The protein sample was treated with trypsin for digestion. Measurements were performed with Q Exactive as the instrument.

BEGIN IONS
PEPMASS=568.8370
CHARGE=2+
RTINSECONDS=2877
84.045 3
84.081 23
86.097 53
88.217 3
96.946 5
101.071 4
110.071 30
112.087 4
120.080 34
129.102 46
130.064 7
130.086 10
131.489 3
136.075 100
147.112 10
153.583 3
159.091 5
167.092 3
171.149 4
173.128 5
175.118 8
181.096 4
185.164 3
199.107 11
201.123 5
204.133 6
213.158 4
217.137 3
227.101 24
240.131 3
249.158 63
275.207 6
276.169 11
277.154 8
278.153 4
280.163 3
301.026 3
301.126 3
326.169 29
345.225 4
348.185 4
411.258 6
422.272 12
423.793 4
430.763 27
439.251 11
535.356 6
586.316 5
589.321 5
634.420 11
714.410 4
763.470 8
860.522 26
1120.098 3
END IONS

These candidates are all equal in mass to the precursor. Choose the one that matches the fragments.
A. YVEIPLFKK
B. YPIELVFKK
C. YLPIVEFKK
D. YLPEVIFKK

The answer is D. Matches (b and y ions) = 4 for A, 5 for B, 7 for C and 9 for D.

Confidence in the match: 0.99
Fragment assignments: 147.112 [y1], 275.207 [y2], 422.272 [y3], 535.356 [y4], 634.420 [y5], 763.470 [y6], 860.522 [y7], 430.763 [y7^2], 277.154 [b2], 129.102 [y1-H2O], 130.086 [y1-NH3], 249.158 [a2], 185.164 [internal VI-CO], 199.107 [internal PE-CO], 213.158 [internal VI], 227.101 [internal PE], 276.169 [internal FK], 326.169 [internal PEV], 439.251 [internal LPEV], 586.316 [internal PEVIF], 714.410 [internal PEVIFK], 84.045 [imm E-H2O], 84.081 [imm K-NH3], 86.097 [imm L/I], 120.080 [imm F], 136.075 [imm Y]